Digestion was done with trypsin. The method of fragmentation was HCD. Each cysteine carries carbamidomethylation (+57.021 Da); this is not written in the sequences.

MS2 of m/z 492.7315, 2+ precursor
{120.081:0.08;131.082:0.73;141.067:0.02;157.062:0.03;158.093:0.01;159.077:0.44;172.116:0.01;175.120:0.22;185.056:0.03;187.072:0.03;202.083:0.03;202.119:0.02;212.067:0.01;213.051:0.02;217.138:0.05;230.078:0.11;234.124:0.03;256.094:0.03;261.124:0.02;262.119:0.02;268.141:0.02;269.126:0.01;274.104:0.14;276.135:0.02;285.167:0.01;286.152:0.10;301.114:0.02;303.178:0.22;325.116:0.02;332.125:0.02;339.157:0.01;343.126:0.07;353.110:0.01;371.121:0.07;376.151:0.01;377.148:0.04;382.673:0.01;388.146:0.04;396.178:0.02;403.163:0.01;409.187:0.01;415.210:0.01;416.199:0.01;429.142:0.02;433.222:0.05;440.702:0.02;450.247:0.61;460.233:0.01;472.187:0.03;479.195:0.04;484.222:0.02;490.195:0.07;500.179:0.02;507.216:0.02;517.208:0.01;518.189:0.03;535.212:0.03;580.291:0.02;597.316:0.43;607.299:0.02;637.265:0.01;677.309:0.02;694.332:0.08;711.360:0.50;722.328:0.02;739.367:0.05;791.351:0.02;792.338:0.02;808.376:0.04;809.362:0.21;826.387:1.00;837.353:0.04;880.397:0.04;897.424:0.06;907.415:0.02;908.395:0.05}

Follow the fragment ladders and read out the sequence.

A neutral mass of 983.448 Da follows from the precursor at m/z 492.7315 with charge 2+.

y ions, from the C-terminus, starting at water plus a proton (19.018):
y1 175.120: +156.102 = R
y2 303.178: +128.058 = Q
y3 450.247: +147.069 = F
y4 597.316: +147.069 = F
y5 711.360: +114.044 = N
y6 826.387: +115.027 = D
y7 897.424: +71.037 = A
Delta (MH+ - last y): 87.03 = S

b fragments, read from the N-terminus, starting with one proton (1.007):
b2 159.077: +158.070 = perhaps A + S, or G + T (order unknown)
b3 274.104: +115.027 = D
b4 388.146: +114.042 = N
b5 535.212: +147.066 = F
Mass difference, last b ion to MH+ minus H2O: 431.23 = a stretch that the mass alone does not identify

Match: SADNFFQR, calculated mass 983.446 Da.

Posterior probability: 99%
Labelled peaks:
120.081,imm(F)
131.082,a2
141.067,b2-H2O
158.093,y1-NH3
159.077,b2
175.120,y1
187.072,int AD
202.083,int DN-CO
230.078,int DN
234.124,int NF-CO
256.094,b3-H2O
262.119,int NF
274.104,b3
276.135,int FQ
285.167,y2-H2O
286.152,y2-NH3
301.114,int ADN
303.178,y2
371.121,b4-NH3
377.148,int DNF
388.146,b4
409.187,int NFF
433.222,y3-NH3
440.702,y7-NH3++
450.247,y3
484.222,parent-NH3++
517.208,b5-H2O
518.189,b5-NH3
535.212,b5
580.291,y4-NH3
597.316,y4
694.332,y5-NH3
711.360,y5
792.338,b7-H2O
808.376,y6-H2O
809.362,y6-NH3
826.387,y6
880.397,y7-NH3
897.424,y7